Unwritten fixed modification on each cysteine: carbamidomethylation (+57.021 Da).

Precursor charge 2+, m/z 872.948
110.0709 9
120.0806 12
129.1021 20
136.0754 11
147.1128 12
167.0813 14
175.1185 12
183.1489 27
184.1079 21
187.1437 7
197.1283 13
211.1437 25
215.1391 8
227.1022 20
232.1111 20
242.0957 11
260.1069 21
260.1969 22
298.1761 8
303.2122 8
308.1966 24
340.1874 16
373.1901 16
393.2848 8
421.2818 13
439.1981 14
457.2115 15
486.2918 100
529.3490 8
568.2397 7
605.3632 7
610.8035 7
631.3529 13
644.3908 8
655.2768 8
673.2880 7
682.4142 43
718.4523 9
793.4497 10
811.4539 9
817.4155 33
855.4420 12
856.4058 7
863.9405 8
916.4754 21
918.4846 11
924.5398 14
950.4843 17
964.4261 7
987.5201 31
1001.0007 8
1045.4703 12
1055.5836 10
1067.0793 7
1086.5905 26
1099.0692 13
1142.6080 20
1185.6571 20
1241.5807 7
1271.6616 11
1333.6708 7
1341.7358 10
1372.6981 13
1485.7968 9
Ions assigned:
* 147.1128 = y1
* 260.1969 = y2
* 486.2918 = y4
* 682.4142 = y6
* 811.4539 = y7
* 924.5398 = y8
* 1055.5836 = y9
* 1142.6080 = y10
* 1271.6616 = y11
* 1372.6981 = y12
* 1485.7968 = y13
* 260.1069 = b2
* 373.1901 = b3
* 129.1021 = y1-H2O
* 793.4497 = y7-H2O
* 242.0957 = b2-H2O
* 457.2115 = b4-NH3
* 673.2880 = b6-NH3
* 1045.4703 = b9-H2O
* 1241.5807 = b11-H2O
* 232.1111 = a2
* 863.9405 = p-H2O(2+)
* 340.1874 = internal-LEP
Peptide matches:
  QMLTESMLEPVPELK | very strong, 99%
Modified residues: none; Elemental formula: C76H129N17O25S2; Calculated monoisotopic mass: 1743.8787 Da; Intensity explained: 44%; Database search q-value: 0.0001; Observed mass: 1743.881 Da
Apparently also in the isolation window: LPPLPVTPGM(ox)EGAGVVVAVGEGVGDRK [z=3] - b2 211.1437, y2 303.2122, b3 308.1966, b4 421.2818, y6 631.3529, b7 718.4523, y8 817.4155, y10 987.5201, y11 1086.5905, y12 1185.6571

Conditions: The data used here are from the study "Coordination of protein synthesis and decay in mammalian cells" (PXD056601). The analysed material came from Mus musculus. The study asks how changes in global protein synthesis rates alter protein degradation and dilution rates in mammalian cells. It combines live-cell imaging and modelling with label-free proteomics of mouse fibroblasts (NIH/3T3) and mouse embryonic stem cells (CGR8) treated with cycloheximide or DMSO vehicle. For digestion, trypsin was used. Run on Orbitrap Exploris 480, fragmented with HCD.